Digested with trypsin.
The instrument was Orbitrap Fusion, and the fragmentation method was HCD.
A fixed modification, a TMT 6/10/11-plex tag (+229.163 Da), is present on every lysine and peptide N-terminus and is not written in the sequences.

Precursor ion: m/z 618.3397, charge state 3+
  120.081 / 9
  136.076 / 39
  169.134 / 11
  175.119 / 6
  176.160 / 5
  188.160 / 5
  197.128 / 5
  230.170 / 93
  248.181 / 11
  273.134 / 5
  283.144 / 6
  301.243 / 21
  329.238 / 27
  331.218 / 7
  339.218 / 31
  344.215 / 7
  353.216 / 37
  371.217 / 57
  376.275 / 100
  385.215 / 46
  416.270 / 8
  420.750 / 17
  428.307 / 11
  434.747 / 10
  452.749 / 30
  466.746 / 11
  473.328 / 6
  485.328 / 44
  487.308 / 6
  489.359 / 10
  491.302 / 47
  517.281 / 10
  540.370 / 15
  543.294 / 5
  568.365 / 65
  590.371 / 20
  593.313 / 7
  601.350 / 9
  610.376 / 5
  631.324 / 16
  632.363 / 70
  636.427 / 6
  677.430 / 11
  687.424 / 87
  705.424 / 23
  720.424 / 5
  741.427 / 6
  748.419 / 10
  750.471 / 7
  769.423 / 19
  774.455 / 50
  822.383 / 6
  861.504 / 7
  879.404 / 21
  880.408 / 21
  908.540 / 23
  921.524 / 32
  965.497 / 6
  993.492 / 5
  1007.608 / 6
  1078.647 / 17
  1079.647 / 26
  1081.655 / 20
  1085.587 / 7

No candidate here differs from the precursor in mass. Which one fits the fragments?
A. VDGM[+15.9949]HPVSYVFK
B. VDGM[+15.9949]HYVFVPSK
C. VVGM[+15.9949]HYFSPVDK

Option C. In terms of matched b and y ions, the counts are 2 for A, 2 for B and 14 for C.

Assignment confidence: near certain
Annotated peaks:
y1	376.275
whole tag	230.170
y4	687.424
b4	632.363
b4-CH4SO	568.365
y5	774.455
y2	491.302
b5++	385.215
b3	485.328
imm Y	136.076
y6	921.524
y6-NH3++	452.749
b1	329.238
b5-CH4SO	705.424
a1	301.243
y3	590.371
b5	769.423
b6++	466.746
internal PV-CO	169.134
b2	428.307
imm F	120.081
y4++	344.215
a5	741.427
internal PV	197.128